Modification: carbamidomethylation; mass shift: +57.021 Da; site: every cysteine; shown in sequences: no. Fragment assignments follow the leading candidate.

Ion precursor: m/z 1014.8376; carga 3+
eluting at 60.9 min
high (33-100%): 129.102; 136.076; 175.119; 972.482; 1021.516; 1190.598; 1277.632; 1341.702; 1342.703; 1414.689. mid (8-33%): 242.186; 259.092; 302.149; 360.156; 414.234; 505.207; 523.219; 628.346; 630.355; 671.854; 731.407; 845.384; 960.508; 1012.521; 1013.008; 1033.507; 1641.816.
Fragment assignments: y1 (175.119), y6 (630.355), y7 (731.407), y9 (960.508), y11 (1190.598), y12 (1277.632), y13 (1414.689), y15 (1641.816), y19²⁺ (1021.516), b3 (414.234), y19-H2O²⁺ (1012.521), y19-NH3²⁺ (1013.008), a1 (129.102), EE internal (259.092), PGF internal (302.149), PGFVNL internal (628.346)
Putative peptide: [+43.0058]-LKEEEESLPGFVNLHSTETQTAGVIDR
Probability correct: 0.90
Mods: carbamylation on the N-terminus; Chemical formula: C130H208N36O48; Matched intensity: 64%; Bonds covered: 10 of 26

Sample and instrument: Biological source: Homo sapiens. The sample: clinical group: histologically normal; time: adult; material: CD4+ T cells; extract: basic reversed-phase peptide fractionation; method: basic reversed-phase fractionation, LTQ Orbitrap Elite; fraction: 05. Peptides were produced with trypsin as the protease. Peptide fragmentation: HCD.